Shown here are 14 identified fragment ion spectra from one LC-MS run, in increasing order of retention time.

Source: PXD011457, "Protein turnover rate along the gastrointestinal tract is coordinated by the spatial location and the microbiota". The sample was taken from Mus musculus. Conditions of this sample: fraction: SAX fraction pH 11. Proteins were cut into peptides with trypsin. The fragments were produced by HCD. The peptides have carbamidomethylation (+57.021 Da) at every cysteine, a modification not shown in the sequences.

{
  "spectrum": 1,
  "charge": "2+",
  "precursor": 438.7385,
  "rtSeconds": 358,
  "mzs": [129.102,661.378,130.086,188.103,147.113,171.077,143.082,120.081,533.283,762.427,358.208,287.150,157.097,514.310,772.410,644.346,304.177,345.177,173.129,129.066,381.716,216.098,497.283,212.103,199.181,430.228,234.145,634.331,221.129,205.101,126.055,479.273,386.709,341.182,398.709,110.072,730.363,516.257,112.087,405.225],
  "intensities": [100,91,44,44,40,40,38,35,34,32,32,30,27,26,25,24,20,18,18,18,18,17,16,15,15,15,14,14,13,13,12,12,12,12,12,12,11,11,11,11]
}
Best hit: NTFRPNK (prob. 0.99)
What each peak is: immonium R-NH3 112.087 | immonium F 120.081 | y1-H2O 129.102 | y1-NH3 130.086 | y1 147.113 | a2 188.103 | internal PN 212.103 | b2 216.098 | internal FR 304.177 | y3-NH3 341.182 | y3 358.208 | y6^2 381.716 | internal TFR 405.225 | parent-NH3^2 430.228 | y4-NH3 497.283 | y4 514.310 | y5-NH3 644.346 | y5 661.378 | b6 730.363 | y6 762.427

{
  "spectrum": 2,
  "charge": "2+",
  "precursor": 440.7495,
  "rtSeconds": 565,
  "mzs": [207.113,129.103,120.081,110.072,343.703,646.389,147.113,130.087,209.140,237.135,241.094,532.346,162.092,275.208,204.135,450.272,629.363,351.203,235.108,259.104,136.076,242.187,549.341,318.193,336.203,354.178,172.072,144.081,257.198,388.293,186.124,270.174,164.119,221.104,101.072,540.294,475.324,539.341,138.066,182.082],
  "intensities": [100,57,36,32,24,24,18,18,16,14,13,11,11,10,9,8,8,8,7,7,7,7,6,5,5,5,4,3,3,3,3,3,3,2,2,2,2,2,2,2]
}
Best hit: SFNGSLKK (prob. 0.99)
What each peak is: immonium F 120.081 | y1-H2O 129.103 | y1-NH3 130.087 | y1 147.113 | internal NG 172.072 | a2 207.113 | b2 235.108 | internal NGS-H2O 241.094 | internal LK 242.187 | y2-H2O 257.198 | internal NGS 259.104 | y2 275.208 | y3 388.293 | y4 475.324 | y5 532.346 | y6-NH3 629.363 | y6 646.389

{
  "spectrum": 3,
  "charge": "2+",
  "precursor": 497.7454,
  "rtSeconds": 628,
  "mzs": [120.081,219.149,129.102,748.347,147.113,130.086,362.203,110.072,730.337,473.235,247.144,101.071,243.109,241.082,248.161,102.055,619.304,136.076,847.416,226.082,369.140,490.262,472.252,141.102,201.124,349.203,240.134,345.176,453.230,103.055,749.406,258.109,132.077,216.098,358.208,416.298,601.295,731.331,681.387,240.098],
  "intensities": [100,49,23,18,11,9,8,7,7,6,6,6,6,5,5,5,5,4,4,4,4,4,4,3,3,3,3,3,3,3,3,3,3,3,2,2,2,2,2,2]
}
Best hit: FVEEQNTK (prob. 0.99)
What each peak is: immonium Q 101.071 | immonium E 102.055 | immonium F 120.081 | y1-H2O 129.102 | y1-NH3 130.086 | y1 147.113 | internal NT 216.098 | a2 219.149 | internal EQ-H2O 240.098 | internal QN 243.109 | b2 247.144 | y2 248.161 | internal EQ 258.109 | y3-NH3 345.176 | y3 362.203 | y4-H2O 472.252 | y4-NH3 473.235 | y4 490.262 | y5-H2O 601.295 | y5 619.304 | y6-H2O 730.337 | y6 748.347 | y7 847.416

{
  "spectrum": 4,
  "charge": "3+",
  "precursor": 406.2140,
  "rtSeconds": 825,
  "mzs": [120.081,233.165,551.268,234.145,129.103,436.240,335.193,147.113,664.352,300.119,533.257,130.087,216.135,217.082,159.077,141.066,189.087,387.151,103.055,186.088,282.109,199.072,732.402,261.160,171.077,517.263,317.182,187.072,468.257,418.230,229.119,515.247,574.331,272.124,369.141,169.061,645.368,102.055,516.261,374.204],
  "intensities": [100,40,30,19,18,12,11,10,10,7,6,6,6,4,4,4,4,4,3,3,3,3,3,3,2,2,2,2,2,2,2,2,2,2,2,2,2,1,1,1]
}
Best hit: GEGQLSAAERAK (prob. 0.90)
What each peak is: immonium E 102.055 | y1-H2O 129.103 | y1-NH3 130.087 | y1 147.113 | a2 159.077 | b2-H2O 169.061 | b2 187.072 | y5 574.331 | y6 645.368 | y7 732.402

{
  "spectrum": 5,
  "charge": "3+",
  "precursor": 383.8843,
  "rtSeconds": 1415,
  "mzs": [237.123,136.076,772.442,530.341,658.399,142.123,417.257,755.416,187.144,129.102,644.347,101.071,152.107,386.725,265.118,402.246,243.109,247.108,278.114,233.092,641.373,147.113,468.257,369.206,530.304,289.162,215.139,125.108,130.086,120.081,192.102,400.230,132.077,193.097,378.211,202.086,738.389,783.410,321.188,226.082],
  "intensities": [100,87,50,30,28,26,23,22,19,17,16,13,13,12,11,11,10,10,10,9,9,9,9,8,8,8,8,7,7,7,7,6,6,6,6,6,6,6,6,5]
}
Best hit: LTYNQLNRK (prob. 0.99)
What each peak is: immonium Q 101.071 | y1-H2O 129.102 | y1-NH3 130.086 | immonium Y 136.076 | y1 147.113 | a2 187.144 | b2 215.139 | internal TY-CO 237.123 | internal NQ 243.109 | internal TY-H2O 247.108 | internal TY 265.118 | internal YN 278.114 | y5-NH3^2 321.188 | parent-NH3^3 378.211 | y6^2 386.725 | y3-NH3 400.230 | y3 417.257 | y7^2 468.257 | y4 530.341 | y5-NH3 641.373 | y5 658.399 | y6-NH3 755.416 | y6 772.442

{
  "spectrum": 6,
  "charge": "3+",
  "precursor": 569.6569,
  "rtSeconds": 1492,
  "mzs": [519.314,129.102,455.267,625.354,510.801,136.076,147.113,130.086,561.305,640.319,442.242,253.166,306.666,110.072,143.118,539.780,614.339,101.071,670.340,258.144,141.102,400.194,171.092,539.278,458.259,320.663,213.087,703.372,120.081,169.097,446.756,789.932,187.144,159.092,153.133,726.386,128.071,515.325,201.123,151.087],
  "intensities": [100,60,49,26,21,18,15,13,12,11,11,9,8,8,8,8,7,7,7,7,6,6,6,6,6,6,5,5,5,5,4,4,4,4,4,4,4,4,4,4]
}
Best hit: KTLDPDPAIRRPAEK (prob. 0.90)
What each peak is: y1-H2O 129.102 | y1-NH3 130.086 | y1 147.113 | y2-H2O 258.144 | b4 458.259 | y9-NH3^2 510.801 | y9^2 519.314 | y11^2 625.354 | b6 670.340 | y14^2 789.932

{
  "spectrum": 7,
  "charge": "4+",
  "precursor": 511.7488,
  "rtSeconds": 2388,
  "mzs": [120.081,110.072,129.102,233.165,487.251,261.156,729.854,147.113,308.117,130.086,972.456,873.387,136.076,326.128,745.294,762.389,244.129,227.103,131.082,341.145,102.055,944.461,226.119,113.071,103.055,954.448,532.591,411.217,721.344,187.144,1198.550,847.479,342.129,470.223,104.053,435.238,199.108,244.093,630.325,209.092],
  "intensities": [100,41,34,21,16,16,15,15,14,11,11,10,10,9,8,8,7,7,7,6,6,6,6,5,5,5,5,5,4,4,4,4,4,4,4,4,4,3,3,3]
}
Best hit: FLGMHPCERSDKVPENK (prob. 0.90)
What each peak is: immonium E 102.055 | immonium M 104.053 | immonium H 110.072 | immonium F 120.081 | y1-H2O 129.102 | y1-NH3 130.086 | y2^2 131.082 | y1 147.113 | internal PE-CO 199.108 | internal PE-H2O 209.092 | internal PE 227.103 | a2 233.165 | internal EN 244.093 | y4^2 244.129 | internal GMH 326.128 | internal PEN 341.145 | y4-NH3 470.223 | y4 487.251 | y13^3 532.591 | y12-NH3^2 721.344 | y12^2 729.854 | internal PCERSD 745.294

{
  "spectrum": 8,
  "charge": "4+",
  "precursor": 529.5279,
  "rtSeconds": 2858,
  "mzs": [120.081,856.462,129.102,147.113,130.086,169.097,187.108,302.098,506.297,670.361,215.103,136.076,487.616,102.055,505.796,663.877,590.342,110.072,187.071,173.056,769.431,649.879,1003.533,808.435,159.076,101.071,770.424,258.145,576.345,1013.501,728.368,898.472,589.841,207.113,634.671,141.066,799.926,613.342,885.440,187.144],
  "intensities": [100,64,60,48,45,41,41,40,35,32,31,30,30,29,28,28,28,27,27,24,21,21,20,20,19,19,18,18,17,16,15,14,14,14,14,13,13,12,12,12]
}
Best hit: VDGEVLRTNQFSVTRHEK (prob. 0.90)
What each peak is: immonium Q 101.071 | immonium E 102.055 | immonium H 110.072 | immonium F 120.081 | y1-H2O 129.102 | y1-NH3 130.086 | y1 147.113 | internal GE-CO 159.076 | internal DG 173.056 | internal GE 187.071 | a2 187.108 | y3^2 207.113 | b2 215.103 | y2-H2O 258.145 | internal DGE 302.098 | y5 670.361 | y13-NH3^2 799.926 | y13^2 808.435 | y7 856.462 | y8 1003.533

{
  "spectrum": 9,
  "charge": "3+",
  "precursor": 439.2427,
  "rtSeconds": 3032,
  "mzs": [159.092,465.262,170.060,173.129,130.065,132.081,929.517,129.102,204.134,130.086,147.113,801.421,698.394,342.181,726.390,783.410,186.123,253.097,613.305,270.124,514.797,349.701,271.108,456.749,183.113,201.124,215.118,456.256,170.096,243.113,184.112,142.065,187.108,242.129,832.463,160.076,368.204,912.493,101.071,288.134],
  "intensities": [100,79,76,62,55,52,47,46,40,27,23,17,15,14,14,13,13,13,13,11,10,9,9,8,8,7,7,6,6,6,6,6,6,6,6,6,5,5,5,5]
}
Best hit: WTVPNRTSGLGK (prob. 0.90)
What each peak is: y1-H2O 129.102 | y1-NH3 130.086 | y1 147.113 | immonium W 159.092 | internal TV-CO 173.129 | internal TV-H2O 183.113 | y2-H2O 186.123 | y2-NH3 187.108 | internal TV 201.124 | y2 204.134 | b2-H2O 270.124 | b2 288.134 | internal PNR 368.204 | y9-H2O^2 456.256 | y9-NH3^2 456.749 | y9^2 465.262 | y10^2 514.797 | internal PNRTSG 613.305 | y8 832.463 | y9-NH3 912.493 | y9 929.517

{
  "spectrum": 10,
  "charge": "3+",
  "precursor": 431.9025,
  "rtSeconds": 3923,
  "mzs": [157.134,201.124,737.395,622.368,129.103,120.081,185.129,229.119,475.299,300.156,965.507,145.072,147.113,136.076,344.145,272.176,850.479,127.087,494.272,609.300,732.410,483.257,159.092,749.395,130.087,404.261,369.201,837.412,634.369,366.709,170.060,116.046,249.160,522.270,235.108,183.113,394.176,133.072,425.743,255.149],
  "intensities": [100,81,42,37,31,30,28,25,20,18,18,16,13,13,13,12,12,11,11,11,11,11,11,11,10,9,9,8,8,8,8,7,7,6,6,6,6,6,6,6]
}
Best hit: VWIYPIKSCK (prob. 0.90)
What each peak is: y1-H2O 129.103 | y1-NH3 130.087 | immonium Y 136.076 | y1 147.113 | immonium W 159.092 | y6^2 366.709 | y3 394.176 | y4 522.270 | y6 732.410

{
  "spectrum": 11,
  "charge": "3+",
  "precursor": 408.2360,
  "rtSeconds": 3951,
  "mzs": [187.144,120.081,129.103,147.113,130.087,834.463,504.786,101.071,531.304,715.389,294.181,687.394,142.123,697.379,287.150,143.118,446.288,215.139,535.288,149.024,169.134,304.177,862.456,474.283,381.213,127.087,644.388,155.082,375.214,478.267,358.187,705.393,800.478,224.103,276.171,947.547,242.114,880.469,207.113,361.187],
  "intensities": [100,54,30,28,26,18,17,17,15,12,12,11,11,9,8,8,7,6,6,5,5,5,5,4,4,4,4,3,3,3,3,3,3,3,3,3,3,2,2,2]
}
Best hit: TIFRAVGPSFK (prob. 0.99)
What each peak is: immonium F 120.081 | internal GP-CO 127.087 | y1-H2O 129.103 | y1-NH3 130.087 | y1 147.113 | internal GP 155.082 | a2 187.144 | b2 215.139 | internal GPS-H2O 224.103 | internal GPS 242.114 | y2-H2O 276.171 | y2 294.181 | internal FR 304.177 | internal FRA 375.214 | y3 381.213 | internal FRAV 474.283 | y4 478.267 | y9^2 504.786 | y5 535.288 | y7 705.393

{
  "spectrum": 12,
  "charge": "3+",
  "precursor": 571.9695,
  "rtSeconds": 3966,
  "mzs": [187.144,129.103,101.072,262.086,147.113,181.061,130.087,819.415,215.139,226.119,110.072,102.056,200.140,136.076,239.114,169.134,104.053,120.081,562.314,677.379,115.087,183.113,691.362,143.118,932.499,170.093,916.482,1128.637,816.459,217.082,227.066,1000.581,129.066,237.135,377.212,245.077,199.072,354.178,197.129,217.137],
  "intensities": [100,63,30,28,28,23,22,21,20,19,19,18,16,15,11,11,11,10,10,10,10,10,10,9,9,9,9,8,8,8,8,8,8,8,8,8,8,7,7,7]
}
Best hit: NM[Oxidation]VPQQALVIRDGEK (prob. 0.99)
What each peak is: immonium Q 101.072 | immonium E 102.056 | immonium M 104.053 | y1-H2O 129.103 | y1-NH3 130.087 | y1 147.113 | b2 262.086 | internal PQQ 354.178 | y12^2 677.379 | b12^2 691.362 | y7 816.459 | y9 1000.581 | y10 1128.637

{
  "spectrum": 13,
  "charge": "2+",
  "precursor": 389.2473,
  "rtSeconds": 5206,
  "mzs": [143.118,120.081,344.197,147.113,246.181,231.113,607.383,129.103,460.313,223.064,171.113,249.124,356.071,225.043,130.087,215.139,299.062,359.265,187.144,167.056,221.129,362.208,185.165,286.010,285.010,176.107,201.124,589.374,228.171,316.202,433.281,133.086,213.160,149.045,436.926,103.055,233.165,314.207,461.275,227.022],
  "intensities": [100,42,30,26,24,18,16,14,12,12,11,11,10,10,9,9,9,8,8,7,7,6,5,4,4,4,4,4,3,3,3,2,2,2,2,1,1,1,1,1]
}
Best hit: GLFTLVK (prob. 0.99)
What each peak is: immonium F 120.081 | y1-H2O 129.103 | y1-NH3 130.087 | a2 143.118 | y1 147.113 | b2 171.113 | internal LV-CO 185.165 | internal TL-CO 187.144 | internal LV 213.160 | internal TL 215.139 | internal FT-CO 221.129 | y2-H2O 228.171 | internal FT-H2O 231.113 | y2 246.181 | internal FT 249.124 | internal TLV 314.207 | internal LFT-H2O 344.197 | y3 359.265 | internal LFT 362.208 | y4 460.313 | internal FTLV 461.275 | y5-H2O 589.374 | y5 607.383

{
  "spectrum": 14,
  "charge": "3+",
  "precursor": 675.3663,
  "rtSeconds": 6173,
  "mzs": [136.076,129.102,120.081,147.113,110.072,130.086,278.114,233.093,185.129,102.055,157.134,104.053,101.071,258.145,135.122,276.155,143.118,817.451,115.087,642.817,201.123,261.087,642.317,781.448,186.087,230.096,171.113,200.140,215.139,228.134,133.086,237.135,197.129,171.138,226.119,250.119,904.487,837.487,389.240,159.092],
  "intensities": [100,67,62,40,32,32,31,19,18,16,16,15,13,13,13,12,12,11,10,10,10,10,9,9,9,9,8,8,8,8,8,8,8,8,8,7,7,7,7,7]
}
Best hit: YNLGLDLRTAAYVNAIEK (prob. 0.90)
What each peak is: immonium E 102.055 | y1-H2O 129.102 | y1-NH3 130.086 | immonium Y 136.076 | y1 147.113 | a2 250.119 | y2-H2O 258.145 | b2-NH3 261.087 | y2 276.155 | b2 278.114 | y3 389.240 | y15^2 817.451